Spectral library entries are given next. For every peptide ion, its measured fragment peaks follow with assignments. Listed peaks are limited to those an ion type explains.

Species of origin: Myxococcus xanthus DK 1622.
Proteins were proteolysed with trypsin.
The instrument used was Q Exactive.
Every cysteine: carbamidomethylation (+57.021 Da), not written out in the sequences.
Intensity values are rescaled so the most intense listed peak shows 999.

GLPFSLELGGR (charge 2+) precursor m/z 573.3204
(84.05,39) = Imm-E-18
(86.10,477) = Imm-L/I
(102.06,42) = Imm-E
(112.09,15) = Imm-R-17
(120.08,350) = Imm-F
(143.12,440) = a2
(158.09,41) = y1-17
(171.11,89) = b2
(173.13,57) = internal SL-28
(175.12,164) = y1
(201.12,47) = internal SL
(217.13,948) = internal PF-28
(232.14,70) = y2
(235.11,33) = internal FS
(245.13,495) = internal PF
(268.17,36) = b3
(272.13,38) = y3-17
(289.16,147) = y3
(314.15,52) = internal PFS-18
(332.16,177) = internal PFS
(358.21,43) = internal LPF
(385.22,16) = y4-17
(402.25,203) = y4
(445.25,43) = internal LPFS
(479.26,145) = y9-18(2+)
(488.27,359) = y9(2+)
(531.29,232) = y5
(644.37,233) = y6
(713.39,35) = y7-18
(731.40,999) = y7
(860.46,32) = y8-18
(878.47,504) = y8
(975.53,279) = y9
Confidence: very high, 99%

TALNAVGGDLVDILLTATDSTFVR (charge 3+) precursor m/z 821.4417
(173.09,222) = b2
(175.12,230) = y1
(186.09,29) = internal NA
(201.12,70) = internal DL-28
(215.10,34) = internal VD
(228.13,63) = internal LN
(229.12,27) = internal DL
(257.16,26) = y2-17
(274.19,86) = y2
(286.18,61) = b3
(299.17,106) = internal ALN
(328.19,26) = internal DLV
(342.20,28) = internal DIL
(343.16,28) = internal GGDL
(400.22,78) = b4
(421.26,72) = y3
(453.24,34) = b5-18
(454.23,79) = b5-17
(471.26,159) = b5
(522.30,110) = y4
(542.33,27) = a6
(552.31,57) = b6-18
(553.30,94) = b6-17
(570.33,174) = b6
(609.34,373) = y5
(724.36,301) = y6
(781.39,35) = b9-18
(799.39,87) = b9
(807.40,30) = y7-18
(825.41,710) = y7
(878.44,62) = y8-18
(896.45,621) = y8
(912.48,147) = b10
(979.48,110) = y9-18
(997.49,999) = y9
(1011.55,77) = b11
(1092.57,130) = y10-18
(1110.58,460) = y10
(1126.57,468) = b12
(1205.64,89) = y11-18
(1221.65,30) = b13-18
(1222.64,74) = b13-17
(1223.66,169) = y11
(1239.66,148) = b13
(1433.77,55) = y13-18
(1451.77,69) = y13
Confidence: very high, 99%

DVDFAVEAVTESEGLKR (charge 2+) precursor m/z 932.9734
(143.12,61) = internal AV-28
(171.11,90) = internal AV
(175.12,404) = y1
(187.11,306) = a2
(215.10,308) = b2
(219.11,85) = internal FA
(235.11,157) = internal DF-28
(263.10,154) = internal DF
(300.15,70) = internal AVE
(330.13,790) = b3
(334.14,306) = internal DFA
(433.21,160) = internal VDFA
(473.32,165) = y4
(477.20,292) = b4
(520.24,116) = a5
(530.22,40) = b5-18
(548.24,706) = b5
(602.36,65) = y5
(647.30,243) = b6
(659.36,86) = y12(2+)
(689.40,327) = y6
(768.41,85) = y14(2+)
(776.35,117) = b7
(818.43,188) = y7
(825.93,42) = y15(2+)
(847.38,135) = b8
(919.48,702) = y8
(923.96,68) = prec-18(2+)
(924.46,96) = prec-17(2+)
(1018.55,503) = y9
(1089.59,643) = y10
(1200.63,105) = y11-18
(1201.61,74) = y11-17
(1218.63,999) = y11
(1317.70,571) = y12
(1388.74,378) = y13
Confidence: very high, 99%